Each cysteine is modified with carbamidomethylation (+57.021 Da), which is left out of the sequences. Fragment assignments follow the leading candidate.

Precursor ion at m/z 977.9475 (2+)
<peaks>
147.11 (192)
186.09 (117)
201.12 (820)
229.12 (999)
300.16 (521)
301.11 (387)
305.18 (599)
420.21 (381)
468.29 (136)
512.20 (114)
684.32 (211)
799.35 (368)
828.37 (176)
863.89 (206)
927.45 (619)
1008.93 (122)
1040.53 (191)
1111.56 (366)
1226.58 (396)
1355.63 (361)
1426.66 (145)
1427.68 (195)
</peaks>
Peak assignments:
229.12	b2
201.12	a2
927.45	y8
305.18	y3
300.16	b3
1226.58	y11
301.11	AND internal
420.21	y4
799.35	y7
1111.56	y10
1355.63	y12
684.32	y6
863.89	y16(2+)
147.11	y1
1040.53	y9
828.37	y15(2+)
1426.66	y13
186.09	AN internal
512.20	b5-NH3
ID: DLANDAEDAIKDTYDSAK (prob. 0.99)
Molecular formula: C81H127N21O35
Precursor error: +0.1 ppm
Explained intensity: 94%
Cleavages seen: 13 of 17
Order not shown by the fragments: D1-L2, N4-D5, T13-Y14, S16-A17

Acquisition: Sample organism: Caenorhabditis elegans. Experimental condition: material: whole animals, neuronal proteins labelled by TurboID; genotype: pkc-1(nj3) loss of function; pan-neuronal TurboID; time: young adult; extract: streptavidin-enriched proteins, total peptides. The digesting enzyme was trypsin. Instrument = Q Exactive HF; fragmentation = HCD.